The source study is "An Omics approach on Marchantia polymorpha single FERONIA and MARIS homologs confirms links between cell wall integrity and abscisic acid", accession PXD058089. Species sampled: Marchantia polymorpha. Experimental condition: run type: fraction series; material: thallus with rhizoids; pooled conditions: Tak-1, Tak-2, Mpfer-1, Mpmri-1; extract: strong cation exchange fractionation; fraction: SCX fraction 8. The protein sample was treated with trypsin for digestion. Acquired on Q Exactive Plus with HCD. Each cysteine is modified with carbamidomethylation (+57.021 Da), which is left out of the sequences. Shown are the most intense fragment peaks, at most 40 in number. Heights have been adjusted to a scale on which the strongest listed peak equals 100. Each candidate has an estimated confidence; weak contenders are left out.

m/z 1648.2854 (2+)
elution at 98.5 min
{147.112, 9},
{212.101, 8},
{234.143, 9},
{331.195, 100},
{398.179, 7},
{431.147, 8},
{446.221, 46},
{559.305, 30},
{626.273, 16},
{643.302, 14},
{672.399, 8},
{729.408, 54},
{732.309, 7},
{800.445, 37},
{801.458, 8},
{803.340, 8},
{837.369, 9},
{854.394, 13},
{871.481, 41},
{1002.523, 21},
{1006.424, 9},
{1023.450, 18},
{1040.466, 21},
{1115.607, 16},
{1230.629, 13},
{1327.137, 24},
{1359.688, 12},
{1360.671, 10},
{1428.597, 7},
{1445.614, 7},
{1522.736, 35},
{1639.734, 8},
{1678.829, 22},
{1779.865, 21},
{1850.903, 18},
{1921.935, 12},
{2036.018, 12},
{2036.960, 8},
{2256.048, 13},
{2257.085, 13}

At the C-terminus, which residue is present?
Lysine, i.e. K.

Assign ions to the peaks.
y1 (147.112), internal NP (212.101), y2 (234.143), y3 (331.195), internal PNW (398.179), internal SNDN (431.147), y4 (446.221), y5 (559.305), b6-NH3 (626.273), b6 (643.302), y7 (729.408), internal PNWGYN (732.309), y8 (800.445), b8-NH3 (837.369), b8 (854.394), y9 (871.481), y10 (1002.523), b9-NH3 (1023.450), b9 (1040.466), y11 (1115.607), y12 (1230.629), y25++ (1327.137), b13-NH3 (1428.597), y14 (1522.736), y16 (1678.829), y17 (1779.865), y18 (1850.903), y19 (1921.935), y22 (2256.048)

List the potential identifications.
{"VLSNDNPNWGYNAATGVYEDLMAAGIIDPSK": "99%"}